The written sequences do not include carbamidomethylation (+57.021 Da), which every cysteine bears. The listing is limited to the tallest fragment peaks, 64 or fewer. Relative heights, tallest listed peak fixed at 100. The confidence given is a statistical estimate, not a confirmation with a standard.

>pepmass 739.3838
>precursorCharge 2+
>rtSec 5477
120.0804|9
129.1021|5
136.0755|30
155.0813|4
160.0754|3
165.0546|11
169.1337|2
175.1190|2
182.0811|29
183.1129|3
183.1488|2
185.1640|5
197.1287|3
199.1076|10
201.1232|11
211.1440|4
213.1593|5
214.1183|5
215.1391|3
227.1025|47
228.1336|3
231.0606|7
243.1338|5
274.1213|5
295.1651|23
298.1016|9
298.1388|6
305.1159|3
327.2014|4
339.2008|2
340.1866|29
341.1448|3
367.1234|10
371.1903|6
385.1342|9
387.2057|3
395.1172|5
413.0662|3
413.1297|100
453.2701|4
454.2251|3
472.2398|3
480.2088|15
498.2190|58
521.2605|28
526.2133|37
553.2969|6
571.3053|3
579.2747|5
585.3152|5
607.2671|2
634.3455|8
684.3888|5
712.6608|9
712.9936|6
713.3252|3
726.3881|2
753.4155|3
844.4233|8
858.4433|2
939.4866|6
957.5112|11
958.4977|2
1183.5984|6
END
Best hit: VGVDSILCLPELY
Posterior probability: 99%
Mods: only the fixed ones; Elemental formula: C67H108N14O21S; Bonds covered: 7 of 12; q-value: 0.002; Observed mass: 1476.753 Da; Specificity: one end was not made by the enzyme; Order not fixed by the main ion series: V1-D4, S5-I6, P10-E11
Explained peaks:
136.0755,Imm-Y
340.1866,LPE internal
182.0811,y1
521.2605,y4
295.1651,y2
957.5112,b9
844.4233,b8
634.3455,y5
1183.5984,b11
371.1903,b4
939.4866,b9-H2O
553.2969,b6-H2O
684.3888,b7
129.1021,a2
453.2701,LPEL internal
387.2057,ILC internal
571.3053,b6

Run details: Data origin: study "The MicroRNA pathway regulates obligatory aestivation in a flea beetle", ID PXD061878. The material is from Psylliodes chrysocephalus. Sample details: material: whole body, adult females (pool of 4). The digest was prepared with trypsin. Data were collected with HCD fragmentation on Q Exactive.